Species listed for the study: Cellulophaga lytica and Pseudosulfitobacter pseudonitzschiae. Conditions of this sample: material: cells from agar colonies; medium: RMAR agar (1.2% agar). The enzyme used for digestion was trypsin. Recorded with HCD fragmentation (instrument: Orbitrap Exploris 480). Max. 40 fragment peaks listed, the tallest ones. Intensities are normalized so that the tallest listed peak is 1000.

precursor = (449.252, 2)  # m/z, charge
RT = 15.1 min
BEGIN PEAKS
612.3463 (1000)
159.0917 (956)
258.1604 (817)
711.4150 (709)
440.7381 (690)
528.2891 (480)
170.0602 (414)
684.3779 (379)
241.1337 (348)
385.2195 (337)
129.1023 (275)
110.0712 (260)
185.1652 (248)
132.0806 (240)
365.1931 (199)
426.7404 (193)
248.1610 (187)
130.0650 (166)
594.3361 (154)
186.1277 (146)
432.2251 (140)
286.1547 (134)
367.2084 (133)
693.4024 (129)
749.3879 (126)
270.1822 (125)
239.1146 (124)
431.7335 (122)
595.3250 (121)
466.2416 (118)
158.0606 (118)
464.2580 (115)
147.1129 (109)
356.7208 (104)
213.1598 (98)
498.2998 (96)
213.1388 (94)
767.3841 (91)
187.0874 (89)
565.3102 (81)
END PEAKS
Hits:
  WVNIHTK	99%
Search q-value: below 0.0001 | Taxon: Cellulophaga lytica | Observed mass: 896.489 Da
Annotation:
* 147.1129 = y1
* 248.1610 = y2
* 385.2195 = y3
* 498.2998 = y4
* 612.3463 = y5
* 711.4150 = y6
* 286.1547 = b2
* 129.1023 = y1-H2O
* 367.2084 = y3-H2O
* 594.3361 = y5-H2O
* 595.3250 = y5-NH3
* 693.4024 = y6-H2O
* 258.1604 = a2
* 440.7381 = precursor-NH3^2
* 239.1146 = int(HT)
* 365.1931 = int(NIH)
* 464.2580 = int(VNIH)
* 466.2416 = int(NIHT)
* 110.0712 = H immonium
* 159.0917 = W immonium